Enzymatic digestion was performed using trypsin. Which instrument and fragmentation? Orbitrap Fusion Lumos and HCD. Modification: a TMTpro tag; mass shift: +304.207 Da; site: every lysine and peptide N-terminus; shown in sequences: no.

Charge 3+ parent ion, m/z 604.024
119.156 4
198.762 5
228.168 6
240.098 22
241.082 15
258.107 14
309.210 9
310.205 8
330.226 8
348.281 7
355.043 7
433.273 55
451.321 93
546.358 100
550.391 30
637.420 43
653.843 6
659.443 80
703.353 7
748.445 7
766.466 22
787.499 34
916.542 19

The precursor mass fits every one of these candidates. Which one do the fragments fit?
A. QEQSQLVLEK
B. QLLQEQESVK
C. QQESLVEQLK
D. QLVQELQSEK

The answer is QLLQEQESVK, option B.

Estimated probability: 0.99
Explained peaks:
240.098 → internal QE-H2O
258.107 → internal QE
310.205 → y3-H2O 2+
433.273 → b1
451.321 → y1
546.358 → b2
550.391 → y2
637.420 → y3
659.443 → b3
766.466 → y4
787.499 → b4
916.542 → b5